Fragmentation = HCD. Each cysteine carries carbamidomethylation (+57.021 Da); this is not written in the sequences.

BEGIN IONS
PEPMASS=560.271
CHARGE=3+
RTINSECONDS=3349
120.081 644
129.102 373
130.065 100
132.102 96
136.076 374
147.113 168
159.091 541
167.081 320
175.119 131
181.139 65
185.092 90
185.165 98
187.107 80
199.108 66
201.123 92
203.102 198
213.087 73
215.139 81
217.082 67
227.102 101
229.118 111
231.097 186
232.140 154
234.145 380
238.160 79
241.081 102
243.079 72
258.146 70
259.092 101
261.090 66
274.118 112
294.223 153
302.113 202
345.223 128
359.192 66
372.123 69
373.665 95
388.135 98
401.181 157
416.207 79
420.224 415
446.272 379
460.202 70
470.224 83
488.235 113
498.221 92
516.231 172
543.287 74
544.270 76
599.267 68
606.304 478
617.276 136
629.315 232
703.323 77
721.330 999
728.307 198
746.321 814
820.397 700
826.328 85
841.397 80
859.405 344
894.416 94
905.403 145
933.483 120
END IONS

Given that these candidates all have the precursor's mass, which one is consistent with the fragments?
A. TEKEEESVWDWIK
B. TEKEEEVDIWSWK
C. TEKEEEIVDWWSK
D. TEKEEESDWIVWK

C fits best. A count of matched b and y ions gives 9 for A, 10 for B, 14 for C and 8 for D.

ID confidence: 0.99
Annotated peaks: 147.11 [y1], 234.15 [y2], 420.22 [y3], 606.30 [y4], 721.33 [y5], 820.40 [y6], 933.48 [y7], 231.10 [b2], 359.19 [b3], 488.24 [b4], 617.28 [b5], 746.32 [b6], 373.67 [b6²⁺], 859.41 [b7], 129.10 [y1-H2O], 703.32 [y5-H2O], 213.09 [b2-H2O], 470.22 [b4-H2O], 599.27 [b5-H2O], 728.31 [b6-H2O], 841.40 [b7-H2O], 203.10 [a2], 241.08 [int. EE-H2O], 258.15 [int. EK], 259.09 [int. EE], 274.12 [int. WS], 302.11 [int. DW], 388.14 [int. EEE], 401.18 [int. VDW], 516.23 [int. EKEE], 159.09 [imm W]